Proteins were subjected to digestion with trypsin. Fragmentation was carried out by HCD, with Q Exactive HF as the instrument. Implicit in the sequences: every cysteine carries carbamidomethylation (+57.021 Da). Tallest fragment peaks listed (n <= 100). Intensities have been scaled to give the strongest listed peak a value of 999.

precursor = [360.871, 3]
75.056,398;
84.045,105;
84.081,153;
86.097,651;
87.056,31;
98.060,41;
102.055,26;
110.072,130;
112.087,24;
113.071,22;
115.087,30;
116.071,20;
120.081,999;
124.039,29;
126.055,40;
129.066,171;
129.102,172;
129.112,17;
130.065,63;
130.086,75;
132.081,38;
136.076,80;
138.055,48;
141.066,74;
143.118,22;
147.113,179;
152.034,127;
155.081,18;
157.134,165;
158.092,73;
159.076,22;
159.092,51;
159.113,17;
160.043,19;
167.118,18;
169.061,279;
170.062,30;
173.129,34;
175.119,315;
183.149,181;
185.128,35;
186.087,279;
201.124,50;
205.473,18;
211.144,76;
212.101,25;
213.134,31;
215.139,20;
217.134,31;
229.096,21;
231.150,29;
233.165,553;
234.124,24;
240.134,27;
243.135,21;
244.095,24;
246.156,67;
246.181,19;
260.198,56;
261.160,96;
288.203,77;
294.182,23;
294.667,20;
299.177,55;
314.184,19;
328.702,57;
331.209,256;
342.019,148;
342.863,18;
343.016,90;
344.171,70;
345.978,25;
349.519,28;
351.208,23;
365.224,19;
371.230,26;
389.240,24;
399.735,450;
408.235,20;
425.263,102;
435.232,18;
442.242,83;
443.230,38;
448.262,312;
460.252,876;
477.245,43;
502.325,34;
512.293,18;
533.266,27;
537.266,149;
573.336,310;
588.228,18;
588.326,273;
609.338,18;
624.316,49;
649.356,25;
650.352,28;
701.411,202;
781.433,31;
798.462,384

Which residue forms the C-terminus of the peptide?
It is arginine (R).

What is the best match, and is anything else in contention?
GQPPLYHLR
P(correct): 0.99

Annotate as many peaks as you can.
84.045	imm Q-NH3
86.097	imm L/I
110.072	imm H
112.087	imm R-NH3
129.112	imm R
136.076	imm Y
158.092	a_2
169.061	b_2-NH3
170.062	b_2-NH3 iso1
175.119	y_1
186.087	b_2
213.134	y_3++
288.203	y_2
294.667	y_4++
299.177	y_7+++
351.208	y_5++
399.735	y_6++
408.235	y_3-NH3
425.263	y_3
448.262	y_7++
512.293	y_8++
588.326	y_4
701.411	y_5
781.433	y_6-NH3
798.462	y_6